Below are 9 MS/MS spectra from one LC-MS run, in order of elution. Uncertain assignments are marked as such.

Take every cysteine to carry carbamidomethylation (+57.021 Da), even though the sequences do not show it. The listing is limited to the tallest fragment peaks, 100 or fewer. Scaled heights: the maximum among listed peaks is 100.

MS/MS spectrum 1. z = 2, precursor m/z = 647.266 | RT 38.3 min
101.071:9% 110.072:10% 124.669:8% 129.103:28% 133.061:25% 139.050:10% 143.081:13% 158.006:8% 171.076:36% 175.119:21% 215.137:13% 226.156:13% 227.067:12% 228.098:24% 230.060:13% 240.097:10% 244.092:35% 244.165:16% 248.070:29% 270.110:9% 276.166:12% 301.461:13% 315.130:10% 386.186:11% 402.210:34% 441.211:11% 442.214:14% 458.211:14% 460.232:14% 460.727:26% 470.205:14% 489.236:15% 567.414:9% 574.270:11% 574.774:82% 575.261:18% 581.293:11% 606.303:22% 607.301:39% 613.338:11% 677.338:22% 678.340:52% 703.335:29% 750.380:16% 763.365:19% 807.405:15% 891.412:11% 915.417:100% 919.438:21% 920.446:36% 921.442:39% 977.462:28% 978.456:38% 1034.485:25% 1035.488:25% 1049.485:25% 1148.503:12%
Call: CSMPDNSPETR 75%; else none of these 25%
Fragment ions: 915.42: y8+, 703.34: y6+, 248.07: b2+, 175.12: y1+, 458.21: y8++, 230.06: b2-H2O+, 276.17: y2+

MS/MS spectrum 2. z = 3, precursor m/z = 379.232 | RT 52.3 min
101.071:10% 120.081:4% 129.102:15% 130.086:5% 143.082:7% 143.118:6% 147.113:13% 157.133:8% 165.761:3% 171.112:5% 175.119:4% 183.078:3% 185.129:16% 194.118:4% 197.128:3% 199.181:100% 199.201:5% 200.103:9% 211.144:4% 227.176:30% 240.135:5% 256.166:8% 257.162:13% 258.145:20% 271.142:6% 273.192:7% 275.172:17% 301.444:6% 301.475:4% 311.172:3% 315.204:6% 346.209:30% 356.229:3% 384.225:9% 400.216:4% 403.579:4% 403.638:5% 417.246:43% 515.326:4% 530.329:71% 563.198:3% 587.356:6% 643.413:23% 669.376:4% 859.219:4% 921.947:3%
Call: KKVSSGGVFVK 30%; else none of these 70%
Fragment ions: 530.33: b5+, 275.17: y5++, 129.10: b2++, 147.11: y1+, 315.20: int. KVS, 587.36: b6+, 130.09: y1-NH3+, 120.08: F immonium, 197.13: y3++

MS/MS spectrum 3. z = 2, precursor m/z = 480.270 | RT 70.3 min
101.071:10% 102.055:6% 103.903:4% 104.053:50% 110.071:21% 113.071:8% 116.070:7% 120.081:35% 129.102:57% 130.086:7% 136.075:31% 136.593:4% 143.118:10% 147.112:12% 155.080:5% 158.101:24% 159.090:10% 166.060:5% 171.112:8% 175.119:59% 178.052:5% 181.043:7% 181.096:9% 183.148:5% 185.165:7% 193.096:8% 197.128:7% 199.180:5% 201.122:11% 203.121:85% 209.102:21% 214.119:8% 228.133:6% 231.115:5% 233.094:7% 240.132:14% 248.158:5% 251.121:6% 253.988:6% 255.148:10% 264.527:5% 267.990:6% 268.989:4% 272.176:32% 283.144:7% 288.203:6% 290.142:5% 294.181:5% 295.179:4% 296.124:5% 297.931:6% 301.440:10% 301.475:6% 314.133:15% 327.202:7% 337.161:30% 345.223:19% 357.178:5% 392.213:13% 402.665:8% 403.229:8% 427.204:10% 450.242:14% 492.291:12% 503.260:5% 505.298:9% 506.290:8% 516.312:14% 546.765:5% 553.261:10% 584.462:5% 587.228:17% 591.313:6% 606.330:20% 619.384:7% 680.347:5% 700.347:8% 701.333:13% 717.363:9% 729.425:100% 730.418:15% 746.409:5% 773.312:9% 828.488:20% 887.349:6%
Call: MVGGVLVER 65%; else none of these 35%
Fragment ions: 729.43: y7+, 203.12: a2+, 175.12: y1+, 104.05: M immonium, 828.49: y8+, 516.31: y4+, 214.12: int. VGG, 403.23: y3+, 327.20: int. GGVL, 102.06: E immonium, 231.12: b2+
Further peaks fit a co-eluting peptide: AHQLVMEGYNWCHDR (4+, m/z 479.71): 209.10: b2+, 337.16: b3+, 427.20: y3+, 450.24: b4+, 773.31: y5+

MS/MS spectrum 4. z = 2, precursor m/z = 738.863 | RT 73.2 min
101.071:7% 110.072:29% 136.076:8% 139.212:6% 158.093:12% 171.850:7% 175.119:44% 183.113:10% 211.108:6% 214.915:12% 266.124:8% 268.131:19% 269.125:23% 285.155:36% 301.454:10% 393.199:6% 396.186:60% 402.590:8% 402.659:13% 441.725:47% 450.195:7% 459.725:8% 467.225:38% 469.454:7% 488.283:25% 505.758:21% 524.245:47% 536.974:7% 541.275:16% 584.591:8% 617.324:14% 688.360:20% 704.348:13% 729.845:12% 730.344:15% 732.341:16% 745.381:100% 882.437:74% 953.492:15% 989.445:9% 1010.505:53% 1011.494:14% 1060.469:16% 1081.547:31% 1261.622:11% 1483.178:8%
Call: unassigned

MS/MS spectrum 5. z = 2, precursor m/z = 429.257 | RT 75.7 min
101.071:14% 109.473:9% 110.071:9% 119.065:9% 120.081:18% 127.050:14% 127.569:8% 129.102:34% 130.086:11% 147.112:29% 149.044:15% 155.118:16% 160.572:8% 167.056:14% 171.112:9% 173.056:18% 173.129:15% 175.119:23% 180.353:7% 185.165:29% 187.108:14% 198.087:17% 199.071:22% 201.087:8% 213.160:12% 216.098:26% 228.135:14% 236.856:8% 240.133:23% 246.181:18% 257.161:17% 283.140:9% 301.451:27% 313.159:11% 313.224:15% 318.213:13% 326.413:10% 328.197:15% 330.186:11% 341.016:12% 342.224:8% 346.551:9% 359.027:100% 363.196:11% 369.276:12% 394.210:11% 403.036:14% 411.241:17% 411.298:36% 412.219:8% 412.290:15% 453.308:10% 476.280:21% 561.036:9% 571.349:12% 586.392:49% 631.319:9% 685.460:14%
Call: GDVGLGLVK 70%; else none of these 30%
Fragment ions: 586.39: y6+, 129.10: y1-H2O+, 147.11: y1+, 246.18: y2+, 173.06: b2+, 685.46: y7+, 130.09: y1-NH3+

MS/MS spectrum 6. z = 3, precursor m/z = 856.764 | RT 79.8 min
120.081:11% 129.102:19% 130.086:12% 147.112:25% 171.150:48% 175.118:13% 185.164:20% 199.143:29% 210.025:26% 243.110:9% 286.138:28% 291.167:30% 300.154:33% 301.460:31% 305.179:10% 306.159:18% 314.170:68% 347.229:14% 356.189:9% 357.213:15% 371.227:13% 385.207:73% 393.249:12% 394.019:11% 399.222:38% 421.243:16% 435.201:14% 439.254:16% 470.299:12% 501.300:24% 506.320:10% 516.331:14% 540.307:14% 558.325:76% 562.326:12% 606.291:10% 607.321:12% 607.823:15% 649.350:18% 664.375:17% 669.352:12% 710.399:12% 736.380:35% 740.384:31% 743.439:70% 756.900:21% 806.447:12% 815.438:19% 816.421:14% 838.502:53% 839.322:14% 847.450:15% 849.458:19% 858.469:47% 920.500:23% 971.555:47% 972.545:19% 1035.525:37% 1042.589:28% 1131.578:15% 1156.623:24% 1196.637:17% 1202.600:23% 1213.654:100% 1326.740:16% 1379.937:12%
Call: GLKAATCINLNGSVCERPANHSAK 60%; else none of these 40%
Fragment ions: 1213.65: b12+, 314.17: y6++, 399.22: b8-H2O++, 1042.59: b10+, 147.11: y1+, 1156.62: b11+, 1202.60: b23-H2O++, 129.10: y1-H2O+, 815.44: b8+, 607.82: b12++ isotope, 607.32: b12++, 130.09: y1-NH3+, 305.18: y3+

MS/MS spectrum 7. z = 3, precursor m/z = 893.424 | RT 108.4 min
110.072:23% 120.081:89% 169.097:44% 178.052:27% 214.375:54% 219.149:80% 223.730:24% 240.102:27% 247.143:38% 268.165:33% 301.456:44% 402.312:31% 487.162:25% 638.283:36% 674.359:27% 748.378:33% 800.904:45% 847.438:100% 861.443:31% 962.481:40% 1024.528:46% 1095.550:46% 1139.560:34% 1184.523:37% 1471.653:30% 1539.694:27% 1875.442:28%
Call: no peptide assigned

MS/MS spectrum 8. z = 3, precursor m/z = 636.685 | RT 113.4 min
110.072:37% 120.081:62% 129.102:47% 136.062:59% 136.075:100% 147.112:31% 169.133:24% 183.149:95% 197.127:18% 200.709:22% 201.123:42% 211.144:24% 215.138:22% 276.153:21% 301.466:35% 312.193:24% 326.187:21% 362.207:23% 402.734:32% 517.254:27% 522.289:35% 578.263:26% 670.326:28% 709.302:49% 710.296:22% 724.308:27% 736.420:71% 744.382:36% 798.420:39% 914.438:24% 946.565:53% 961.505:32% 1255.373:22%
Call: no confident match

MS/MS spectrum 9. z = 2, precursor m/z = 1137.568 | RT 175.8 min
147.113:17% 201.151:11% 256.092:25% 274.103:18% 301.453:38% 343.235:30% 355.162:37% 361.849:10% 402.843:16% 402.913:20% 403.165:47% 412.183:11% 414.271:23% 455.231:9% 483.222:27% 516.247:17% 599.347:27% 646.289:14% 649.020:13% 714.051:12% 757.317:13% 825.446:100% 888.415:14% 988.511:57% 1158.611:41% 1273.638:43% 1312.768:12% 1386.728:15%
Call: unassigned

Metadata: The sample is from Sus scrofa domesticus. Enzyme: trypsin. The peptide ions were fragmented by HCD; the mass spectrometer was Q Exactive HF.